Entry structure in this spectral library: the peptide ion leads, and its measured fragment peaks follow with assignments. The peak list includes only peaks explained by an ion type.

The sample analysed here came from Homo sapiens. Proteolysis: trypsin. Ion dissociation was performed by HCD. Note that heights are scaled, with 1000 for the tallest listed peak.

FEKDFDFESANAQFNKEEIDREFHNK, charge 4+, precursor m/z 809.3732
Mz 101.072 rel_int 66 ann imm(Q)
Mz 102.055 rel_int 142 ann imm(E)
Mz 110.072 rel_int 196 ann imm(H)
Mz 120.081 rel_int 1000 ann imm(F)
Mz 129.103 rel_int 631 ann y(1)-H2O
Mz 130.086 rel_int 55 ann y(1)-NH3
Mz 131.082 rel_int 62 ann y(2)^2
Mz 141.066 rel_int 45 ann int. SA-H2O
Mz 147.113 rel_int 54 ann y(1)
Mz 159.077 rel_int 47 ann int. SA
Mz 186.089 rel_int 101 ann int. AN
Mz 200.103 rel_int 28 ann int. AQ
Mz 235.108 rel_int 251 ann int. DF-CO
Mz 244.129 rel_int 101 ann y(2)-NH3
Mz 249.124 rel_int 231 ann a(2)
Mz 252.109 rel_int 45 ann b(4)-NH3^2
Mz 261.155 rel_int 177 ann y(2)
Mz 263.102 rel_int 142 ann int. DF
Mz 273.120 rel_int 26 ann int. SAN
Mz 277.117 rel_int 146 ann b(2)
Mz 378.131 rel_int 70 ann int. DFD
Mz 391.198 rel_int 42 ann int. KDF
Mz 398.215 rel_int 54 ann y(3)
Mz 502.228 rel_int 41 ann b(4)-H2O
Mz 520.238 rel_int 88 ann b(4)
Mz 667.310 rel_int 54 ann b(5)
Mz 674.328 rel_int 24 ann y(5)
Mz 782.333 rel_int 148 ann b(6)
Mz 830.423 rel_int 66 ann y(6)
Mz 844.899 rel_int 57 ann y(13)-NH3^2
Mz 853.418 rel_int 73 ann y(13)^2
Mz 908.936 rel_int 56 ann y(14)-NH3^2
Mz 929.410 rel_int 74 ann b(7)
Mz 944.451 rel_int 25 ann y(15)-NH3^2
Mz 1001.478 rel_int 77 ann y(16)-NH3^2
Mz 1080.511 rel_int 27 ann y(18)-NH3^2
Mz 1081.012 rel_int 44 ann y(18)-NH3^2 isotope
Mz 1089.033 rel_int 36 ann y(18)^2
Mz 1299.602 rel_int 49 ann y(10)-NH3
Mz 1316.621 rel_int 50 ann y(10)
How sure: high

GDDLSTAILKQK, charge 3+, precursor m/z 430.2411
Mz 129.102 rel_int 627 ann y(1)-H2O
Mz 130.086 rel_int 155 ann y(1)-NH3
Mz 145.060 rel_int 527 ann a(2)
Mz 147.113 rel_int 225 ann y(1)
Mz 173.055 rel_int 987 ann b(2)
Mz 242.113 rel_int 564 ann int. STA-H2O
Mz 257.160 rel_int 394 ann y(2)-H2O
Mz 258.144 rel_int 421 ann y(2)-NH3
Mz 260.123 rel_int 175 ann int. STA
Mz 270.071 rel_int 217 ann b(3)-H2O
Mz 275.171 rel_int 364 ann y(2)
Mz 288.082 rel_int 654 ann b(3)
Mz 315.219 rel_int 187 ann y(5)^2
Mz 350.738 rel_int 302 ann y(6)^2
Mz 370.246 rel_int 184 ann int. LKQ
Mz 385.254 rel_int 121 ann y(3)-H2O
Mz 392.256 rel_int 212 ann y(7)-H2O^2
Mz 401.262 rel_int 389 ann y(7)^2
Mz 403.266 rel_int 457 ann y(3)
Mz 444.778 rel_int 977 ann y(8)^2
Mz 498.342 rel_int 120 ann y(4)-H2O
Mz 501.322 rel_int 238 ann y(9)^2
Mz 516.350 rel_int 1000 ann y(4)
Mz 549.828 rel_int 121 ann y(10)-H2O^2
Mz 558.835 rel_int 232 ann y(10)^2
Mz 629.433 rel_int 689 ann y(5)
Mz 700.470 rel_int 846 ann y(6)
Mz 801.516 rel_int 308 ann y(7)
Mz 888.551 rel_int 405 ann y(8)
How sure: high

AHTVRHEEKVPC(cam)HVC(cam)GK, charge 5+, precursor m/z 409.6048
Mz 147.113 rel_int 111 ann y(1)
Mz 181.109 rel_int 205 ann a(2)
Mz 186.124 rel_int 67 ann y(2)-H2O
Mz 204.135 rel_int 179 ann y(2)
Mz 209.104 rel_int 617 ann b(2)
Mz 230.097 rel_int 127 ann int. PC(cam)-CO
Mz 258.092 rel_int 157 ann int. PC(cam)
Mz 286.464 rel_int 105 ann y(7)^3
Mz 300.651 rel_int 83 ann y(5)^2
Mz 310.152 rel_int 79 ann b(3)
Mz 351.693 rel_int 60 ann b(6)^2
Mz 364.165 rel_int 526 ann y(3)
Mz 380.662 rel_int 130 ann y(6)^2
Mz 395.150 rel_int 119 ann int. PC(cam)H
Mz 395.398 rel_int 79 ann y(16)^5
Mz 395.597 rel_int 85 ann y(16)^5 isotope
Mz 395.798 rel_int 59 ann y(16)^5 2nd isotope
Mz 396.548 rel_int 87 ann b(10)^3
Mz 406.002 rel_int 60 ann prec-H2O^5
Mz 406.204 rel_int 90 ann prec-NH3^5
Mz 416.215 rel_int 82 ann b(7)^2
Mz 429.192 rel_int 1000 ann y(7)^2
Mz 463.233 rel_int 300 ann y(4)
Mz 471.731 rel_int 94 ann b(8)-H2O^2
Mz 478.730 rel_int 93 ann y(8)^2
Mz 480.739 rel_int 110 ann b(8)^2
Mz 535.780 rel_int 108 ann b(9)-H2O^2
Mz 544.786 rel_int 185 ann b(9)^2
Mz 600.294 rel_int 352 ann y(5)
Mz 760.325 rel_int 235 ann y(6)
Mz 857.374 rel_int 93 ann y(7)
How sure: high

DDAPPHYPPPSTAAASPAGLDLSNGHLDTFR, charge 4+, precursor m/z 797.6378
Mz 226.119 rel_int 124 ann int. PAG
Mz 231.061 rel_int 101 ann b(2)
Mz 286.141 rel_int 171 ann int. PST
Mz 302.099 rel_int 86 ann b(3)
Mz 423.237 rel_int 279 ann y(3)
Mz 447.191 rel_int 159 ann b(8)^2
Mz 454.231 rel_int 195 ann int. PPSTA
Mz 495.239 rel_int 128 ann int. PPHY
Mz 495.722 rel_int 212 ann b(9)^2
Mz 514.757 rel_int 91 ann y(9)-H2O^2
Mz 538.270 rel_int 388 ann y(4)
Mz 578.756 rel_int 84 ann b(11)-H2O^2
Mz 580.298 rel_int 90 ann y(10)^2
Mz 629.281 rel_int 284 ann b(12)-H2O^2
Mz 638.294 rel_int 92 ann b(12)^2
Mz 651.346 rel_int 207 ann y(5)
Mz 664.801 rel_int 330 ann b(13)-H2O^2
Mz 709.323 rel_int 179 ann b(14)^2
Mz 722.867 rel_int 246 ann y(13)^2
Mz 744.844 rel_int 107 ann b(15)^2
Mz 758.380 rel_int 202 ann y(14)^2
Mz 788.403 rel_int 121 ann y(6)
Mz 806.909 rel_int 1000 ann y(15)^2
Mz 845.430 rel_int 259 ann y(7)
Mz 850.427 rel_int 366 ann y(16)^2
Mz 885.947 rel_int 146 ann y(17)^2
Mz 886.449 rel_int 266 ann y(17)^2 isotope
Mz 893.382 rel_int 146 ann b(8)
Mz 921.460 rel_int 164 ann y(18)^2
Mz 959.473 rel_int 198 ann y(8)
Mz 1046.506 rel_int 488 ann y(9)
Mz 1159.587 rel_int 211 ann y(10)
Mz 1274.612 rel_int 382 ann y(11)
Mz 1444.713 rel_int 156 ann y(13)
Mz 1612.812 rel_int 87 ann y(15)
How sure: high

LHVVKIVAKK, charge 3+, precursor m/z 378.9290
Mz 110.072 rel_int 192 ann imm(H)
Mz 129.102 rel_int 1000 ann y(1)-H2O
Mz 130.086 rel_int 122 ann y(1)-NH3
Mz 147.113 rel_int 183 ann y(1)
Mz 171.149 rel_int 148 ann int. VV-CO
Mz 185.165 rel_int 95 ann int. IV-CO
Mz 199.144 rel_int 49 ann int. VV
Mz 200.139 rel_int 230 ann int. AK
Mz 209.139 rel_int 122 ann int. HV-CO
Mz 213.160 rel_int 49 ann int. IV
Mz 237.135 rel_int 197 ann int. HV
Mz 251.150 rel_int 866 ann b(2)
Mz 257.197 rel_int 62 ann y(2)-H2O
Mz 275.207 rel_int 152 ann y(2)
Mz 279.702 rel_int 135 ann y(5)^2
Mz 280.186 rel_int 60 ann b(5)-H2O^2
Mz 289.194 rel_int 138 ann b(5)^2
Mz 299.207 rel_int 63 ann int. VAK
Mz 327.238 rel_int 43 ann int. VVK
Mz 328.235 rel_int 72 ann y(3)-H2O
Mz 336.201 rel_int 68 ann int. HVV
Mz 336.731 rel_int 71 ann b(6)-H2O^2
Mz 341.233 rel_int 461 ann y(9)^3
Mz 343.750 rel_int 93 ann y(6)^2
Mz 345.736 rel_int 99 ann b(6)^2
Mz 346.244 rel_int 402 ann y(3)
Mz 350.218 rel_int 674 ann b(3)
Mz 372.925 rel_int 145 ann prec-H2O^3
Mz 393.283 rel_int 99 ann y(7)^2
Mz 421.293 rel_int 44 ann a(4)
Mz 427.303 rel_int 83 ann y(4)-H2O
Mz 440.325 rel_int 113 ann int. VVKI
Mz 442.818 rel_int 321 ann y(8)^2
Mz 445.313 rel_int 693 ann y(4)
Mz 449.287 rel_int 267 ann b(4)
Mz 464.299 rel_int 54 ann int. HVVK
Mz 511.347 rel_int 353 ann y(9)^2
Mz 558.397 rel_int 279 ann y(5)
Mz 577.381 rel_int 112 ann b(5)
Mz 686.492 rel_int 206 ann y(6)
Mz 690.466 rel_int 57 ann b(6)
Mz 785.558 rel_int 136 ann y(7)
How sure: high

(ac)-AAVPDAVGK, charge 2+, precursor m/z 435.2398
Mz 114.055 rel_int 98 ann b(1)
Mz 129.102 rel_int 197 ann y(1)-H2O
Mz 130.086 rel_int 42 ann y(1)-NH3
Mz 143.118 rel_int 291 ann int. AV-CO
Mz 147.112 rel_int 83 ann y(1)
Mz 157.097 rel_int 68 ann a(2)
Mz 159.076 rel_int 17 ann int. DA-CO
Mz 171.113 rel_int 63 ann int. AV
Mz 185.092 rel_int 842 ann b(2)
Mz 186.123 rel_int 65 ann y(2)-H2O
Mz 187.071 rel_int 19 ann int. DA
Mz 187.108 rel_int 30 ann y(2)-NH3
Mz 197.128 rel_int 20 ann int. VP
Mz 204.134 rel_int 378 ann y(2)
Mz 213.086 rel_int 321 ann int. PD
Mz 256.165 rel_int 171 ann a(3)
Mz 268.165 rel_int 14 ann int. AVP
Mz 284.124 rel_int 860 ann int. PDA
Mz 284.158 rel_int 65 ann b(3)
Mz 293.663 rel_int 274 ann y(6)^2
Mz 303.202 rel_int 220 ann y(3)
Mz 312.155 rel_int 12 ann int. VPD
Mz 374.239 rel_int 281 ann y(4)
Mz 383.192 rel_int 299 ann int. AVPD
Mz 440.213 rel_int 47 ann int. PDAVG
Mz 489.265 rel_int 131 ann y(5)
Mz 568.308 rel_int 53 ann y(6)-H2O
Mz 586.318 rel_int 1000 ann y(6)
Mz 685.385 rel_int 41 ann y(7)
Mz 756.422 rel_int 26 ann y(8)
How sure: high